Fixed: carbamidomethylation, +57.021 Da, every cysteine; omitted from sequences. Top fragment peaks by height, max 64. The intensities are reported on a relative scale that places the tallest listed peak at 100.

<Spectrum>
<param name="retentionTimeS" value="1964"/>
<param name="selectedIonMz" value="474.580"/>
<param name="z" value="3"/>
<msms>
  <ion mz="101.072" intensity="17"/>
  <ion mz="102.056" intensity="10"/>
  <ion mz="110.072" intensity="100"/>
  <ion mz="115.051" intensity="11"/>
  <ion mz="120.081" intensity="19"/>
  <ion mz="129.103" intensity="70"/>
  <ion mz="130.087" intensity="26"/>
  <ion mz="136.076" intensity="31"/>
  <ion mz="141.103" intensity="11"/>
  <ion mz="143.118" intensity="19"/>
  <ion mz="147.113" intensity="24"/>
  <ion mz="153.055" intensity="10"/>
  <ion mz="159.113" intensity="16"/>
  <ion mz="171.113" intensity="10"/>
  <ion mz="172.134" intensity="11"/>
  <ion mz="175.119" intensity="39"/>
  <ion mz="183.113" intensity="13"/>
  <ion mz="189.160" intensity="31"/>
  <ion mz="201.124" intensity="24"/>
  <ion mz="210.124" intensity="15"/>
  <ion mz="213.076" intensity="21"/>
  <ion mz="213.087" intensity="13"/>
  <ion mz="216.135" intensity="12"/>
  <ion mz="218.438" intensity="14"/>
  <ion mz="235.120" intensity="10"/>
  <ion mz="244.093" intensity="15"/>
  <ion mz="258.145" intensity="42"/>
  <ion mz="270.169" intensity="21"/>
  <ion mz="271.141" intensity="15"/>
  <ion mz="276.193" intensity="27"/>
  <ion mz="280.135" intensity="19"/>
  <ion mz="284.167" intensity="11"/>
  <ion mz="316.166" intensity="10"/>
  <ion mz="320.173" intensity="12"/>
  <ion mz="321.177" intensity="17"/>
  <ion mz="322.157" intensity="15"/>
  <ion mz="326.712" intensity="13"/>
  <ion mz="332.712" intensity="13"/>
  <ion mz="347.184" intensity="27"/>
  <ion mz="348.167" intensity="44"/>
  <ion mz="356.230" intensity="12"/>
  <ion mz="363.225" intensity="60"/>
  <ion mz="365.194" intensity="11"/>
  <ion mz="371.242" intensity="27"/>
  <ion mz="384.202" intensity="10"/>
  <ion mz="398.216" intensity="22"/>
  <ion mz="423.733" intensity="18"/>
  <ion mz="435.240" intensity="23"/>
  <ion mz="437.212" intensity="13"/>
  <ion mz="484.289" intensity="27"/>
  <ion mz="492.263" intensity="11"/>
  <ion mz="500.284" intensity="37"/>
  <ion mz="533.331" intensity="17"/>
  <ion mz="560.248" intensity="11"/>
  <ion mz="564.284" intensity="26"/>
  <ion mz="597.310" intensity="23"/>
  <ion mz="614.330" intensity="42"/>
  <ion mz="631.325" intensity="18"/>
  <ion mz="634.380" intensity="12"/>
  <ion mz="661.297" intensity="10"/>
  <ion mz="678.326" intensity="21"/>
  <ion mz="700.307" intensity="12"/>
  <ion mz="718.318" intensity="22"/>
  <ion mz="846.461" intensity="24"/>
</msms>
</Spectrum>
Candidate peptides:
* LK[GG]QM[Oxidation]LNELM[Oxidation]R [highly likely, 90%]
PTMs: a diglycine remnant of ubiquitin on K2, oxidation on M4 and oxidation on M9; Monoisotopic mass: 1420.7167 Da; Protein: Pericentriolar material 1 protein (PCM1, Q15154); Residues: 1075-1084; Organism: Homo sapiens; Order not fixed by the main ion series: L1-K2
Peak identities:
ion	m/z
immonium Q	101.072
immonium E	102.056
y1	175.119
b4(2+)	316.166
y2	322.157
b2	356.230
y3-CH4SO	371.242
y3	435.240
b3	484.289
y4-CH4SO	500.284
y4	564.284
y5-CH4SO	614.330
b4	631.325
y5-NH3	661.297
y5	678.326

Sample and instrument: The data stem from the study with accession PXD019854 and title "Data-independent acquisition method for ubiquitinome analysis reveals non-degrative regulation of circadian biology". Sample organism: Homo sapiens. Experimental condition: strain: U2OS; material: cells; treatment: MG132 (proteasome inhibitor); dose: 10 µM; time: 4 h; medium: DMEM with 10% fetal bovine serum; extract: diGly (K-ε-GG) antibody enrichment; fraction: pool P2. Protease for the digest: trypsin. Tandem mass spectra were obtained on Q Exactive by means of HCD fragmentation.